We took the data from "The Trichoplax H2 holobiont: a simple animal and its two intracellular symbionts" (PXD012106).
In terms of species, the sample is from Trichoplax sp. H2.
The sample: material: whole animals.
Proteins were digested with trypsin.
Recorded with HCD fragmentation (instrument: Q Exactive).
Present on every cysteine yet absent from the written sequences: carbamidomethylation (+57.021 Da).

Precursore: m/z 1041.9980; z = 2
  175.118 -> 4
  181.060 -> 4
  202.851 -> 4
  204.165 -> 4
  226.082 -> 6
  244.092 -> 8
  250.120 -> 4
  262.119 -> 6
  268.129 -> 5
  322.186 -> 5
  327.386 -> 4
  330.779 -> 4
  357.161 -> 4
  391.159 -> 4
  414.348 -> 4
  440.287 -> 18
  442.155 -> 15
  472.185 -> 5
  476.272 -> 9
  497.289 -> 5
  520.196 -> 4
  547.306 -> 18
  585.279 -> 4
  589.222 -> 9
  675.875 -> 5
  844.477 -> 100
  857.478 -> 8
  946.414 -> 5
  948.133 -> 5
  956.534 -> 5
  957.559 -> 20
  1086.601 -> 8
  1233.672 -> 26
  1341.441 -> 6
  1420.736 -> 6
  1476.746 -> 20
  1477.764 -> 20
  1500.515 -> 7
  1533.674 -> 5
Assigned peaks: 476.272 [y4+] | 547.306 [y5+] | 844.477 [y8+] | 957.559 [y9+] | 1086.601 [y10+] | 1233.672 [y11+] | 1476.746 [y14+] | 442.155 [b4-H2O+] | 589.222 [b5-H2O+] | 226.082 [EN-H2O internal] | 244.092 [EN internal] | 262.119 [NF internal] | 391.159 [ENF internal]
Hits: {"ESENFGGEFEIPSIAESLK": "probable, 90%"}
Molecular formula: C92H139N21O34
Bond coverage: 7 of 18
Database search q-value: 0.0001
Precursor neutral mass: 2081.981 Da